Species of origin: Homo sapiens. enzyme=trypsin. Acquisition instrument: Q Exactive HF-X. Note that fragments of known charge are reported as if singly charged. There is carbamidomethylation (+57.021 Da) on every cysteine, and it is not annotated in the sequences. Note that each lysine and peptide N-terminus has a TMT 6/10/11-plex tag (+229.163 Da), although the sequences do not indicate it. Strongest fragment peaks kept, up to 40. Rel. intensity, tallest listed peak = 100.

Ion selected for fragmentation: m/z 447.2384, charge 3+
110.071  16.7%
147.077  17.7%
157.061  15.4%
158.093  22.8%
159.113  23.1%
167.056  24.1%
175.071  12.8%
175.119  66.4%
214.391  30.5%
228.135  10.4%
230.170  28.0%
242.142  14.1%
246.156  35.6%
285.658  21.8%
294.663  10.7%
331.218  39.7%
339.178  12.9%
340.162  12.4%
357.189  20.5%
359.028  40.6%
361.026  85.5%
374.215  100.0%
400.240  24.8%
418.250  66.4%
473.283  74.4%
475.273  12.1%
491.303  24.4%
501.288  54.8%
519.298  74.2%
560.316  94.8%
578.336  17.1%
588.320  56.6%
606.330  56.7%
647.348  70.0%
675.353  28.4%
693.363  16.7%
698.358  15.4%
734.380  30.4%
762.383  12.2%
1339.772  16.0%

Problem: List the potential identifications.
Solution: TSTSSSSVQAR - 99%

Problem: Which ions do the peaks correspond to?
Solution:
175.119 → y1
246.156 → y2
374.215 → y3
473.283 → y4
560.316 → y5
647.348 → y6
734.380 → y7
331.218 → b1
418.250 → b2
519.298 → b3
606.330 → b4
693.363 → b5
158.093 → y1-NH3
357.189 → y3-NH3
400.240 → b2-H2O
501.288 → b3-H2O
588.320 → b4-H2O
675.353 → b5-H2O
762.383 → b6-H2O
491.303 → a3
578.336 → a4
147.077 → internal-SS-CO
157.061 → internal-SS-H2O
175.071 → internal-SS
228.135 → internal-VQ
230.170 → cleaved tag

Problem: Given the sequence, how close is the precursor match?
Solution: The calculated m/z equals 447.2387; accordingly, the error equals -0.6 ppm.

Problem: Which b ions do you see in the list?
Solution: b1, b2, b3, b4 and b5.

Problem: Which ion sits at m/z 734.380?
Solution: It is y7 at m/z 734.380: the last 7 residues (SSSVQAR), charge 1+.

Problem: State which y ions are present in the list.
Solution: y1, y2, y3, y4, y5, y6 and y7.